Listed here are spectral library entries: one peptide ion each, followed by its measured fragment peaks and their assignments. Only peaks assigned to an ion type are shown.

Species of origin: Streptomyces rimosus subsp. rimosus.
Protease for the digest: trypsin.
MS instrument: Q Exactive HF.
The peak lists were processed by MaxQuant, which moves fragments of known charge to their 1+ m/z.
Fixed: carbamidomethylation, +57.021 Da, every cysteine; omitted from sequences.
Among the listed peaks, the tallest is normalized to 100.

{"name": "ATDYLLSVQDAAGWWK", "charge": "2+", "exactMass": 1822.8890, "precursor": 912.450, "mzs": [136.076, 155.082, 159.092, 249.161, 251.103, 270.109, 277.156, 279.099, 288.120, 333.193, 362.136, 380.146, 392.183, 423.189, 451.183, 536.274, 546.259, 564.270, 576.297, 647.333, 718.370, 833.394, 944.433, 961.454, 1060.524, 1147.557, 1260.641, 1373.726], "intensities": [33, 9, 20, 10, 16, 30, 17, 14, 48, 31, 9, 14, 19, 35, 22, 21, 13, 21, 40, 24, 27, 25, 17, 29, 31, 100, 69, 22], "label": ["immonium Y", "b2-H2O", "immonium W", "int(YL-CO)", "int(DY-CO)", "b3-H2O", "int(YL)", "int(DY)", "b3", "y2", "int(TDY-H2O)", "int(TDY)", "int(DYL)", "a4", "b4", "a5", "b5-H2O", "b5", "y4", "y5", "y6", "y7", "y8-NH3", "y8", "y9", "y10", "y11", "y12"]}
Estimated probability: 0.99

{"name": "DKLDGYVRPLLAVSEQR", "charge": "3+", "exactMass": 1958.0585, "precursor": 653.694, "mzs": [136.076, 175.119, 226.119, 244.130, 303.179, 339.204, 357.214, 472.242, 519.254, 618.322, 689.360, 1012.582, 1151.653, 1168.687, 1267.751, 1413.776, 1430.817, 1487.836, 1584.843, 1602.864, 1697.934, 1715.948, 1844.043, 1959.074], "intensities": [2, 4, 18, 11, 12, 7, 8, 3, 3, 2, 4, 12, 3, 3, 5, 3, 6, 71, 4, 95, 5, 100, 7, 7], "label": ["immonium Y", "y1", "b2-H2O", "b2", "y2", "b3-H2O", "b3", "b4", "y4", "y5", "y6", "y9", "y10-NH3", "y10", "y11", "y12-NH3", "y12", "y13", "y14-H2O", "y14", "y15-H2O", "y15", "y16", "precursor"]}
Estimated probability: 0.99

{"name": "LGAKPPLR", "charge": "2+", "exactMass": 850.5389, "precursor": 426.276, "mzs": [70.066, 84.082, 86.097, 112.088, 158.093, 171.113, 175.120, 200.140, 241.659, 242.150, 257.162, 288.204, 385.256, 465.283, 482.310, 610.406, 681.441, 738.468, 851.551], "intensities": [17, 17, 42, 4, 6, 16, 27, 16, 8, 3, 4, 13, 6, 5, 100, 12, 6, 30, 15], "label": ["immonium P", "immonium K-NH3", "immonium L/I", "immonium R-NH3", "y1-NH3", "b2", "y1", "int(AK)", "y4++", "b3", "int(GAK)", "y2", "y3", "y4-NH3", "y4", "y5", "y6", "y7", "precursor"]}
Estimated probability: 0.99

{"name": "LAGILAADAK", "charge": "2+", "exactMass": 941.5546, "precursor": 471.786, "mzs": [84.082, 86.097, 129.103, 147.113, 157.134, 185.129, 218.150, 242.150, 404.214, 475.252, 588.336, 758.442, 829.480], "intensities": [9, 100, 18, 8, 27, 19, 12, 16, 5, 9, 12, 12, 7], "label": ["immonium K-NH3", "immonium L/I", "y1-H2O", "y1", "a2", "b2", "y2", "b3", "y4", "y5", "y6", "y8", "y9"]}
Estimated probability: 0.99